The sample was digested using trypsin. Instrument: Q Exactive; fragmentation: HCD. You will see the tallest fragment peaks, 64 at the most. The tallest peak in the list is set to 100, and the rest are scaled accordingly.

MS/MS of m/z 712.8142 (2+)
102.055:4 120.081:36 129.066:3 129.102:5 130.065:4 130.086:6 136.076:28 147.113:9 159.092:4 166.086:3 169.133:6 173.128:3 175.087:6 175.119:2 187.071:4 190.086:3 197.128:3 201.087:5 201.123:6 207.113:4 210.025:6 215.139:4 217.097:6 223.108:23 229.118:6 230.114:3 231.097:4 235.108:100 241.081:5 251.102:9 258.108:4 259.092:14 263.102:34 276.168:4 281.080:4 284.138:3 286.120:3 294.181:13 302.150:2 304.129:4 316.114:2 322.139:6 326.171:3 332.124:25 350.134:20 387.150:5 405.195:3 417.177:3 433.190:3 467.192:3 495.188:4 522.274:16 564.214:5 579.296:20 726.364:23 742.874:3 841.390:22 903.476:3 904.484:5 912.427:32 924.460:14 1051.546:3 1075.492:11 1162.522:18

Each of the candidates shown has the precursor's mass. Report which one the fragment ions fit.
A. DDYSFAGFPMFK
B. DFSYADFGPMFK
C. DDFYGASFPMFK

B, that is, DFSYADFGPMFK. Ion matches (b and y): 4 for A, 11 for B and 3 for C.

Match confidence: confident, 99%
Peaks accounted for:
mz,ion
147.113,y1
294.181,y2
522.274,y4
579.296,y5
726.364,y6
841.390,y7
912.427,y8
1075.492,y9
1162.522,y10
263.102,b2
350.134,b3
129.102,y1-H2O
130.086,y1-NH3
276.168,y2-H2O
332.124,b3-H2O
495.188,b4-H2O
235.108,a2
322.139,a3
187.071,internal AD
223.108,internal SY-CO
251.102,internal SY
286.120,internal GPM
302.150,internal FGP
417.177,internal DFGP
433.190,internal FGPM
120.081,immonium F
136.076,immonium Y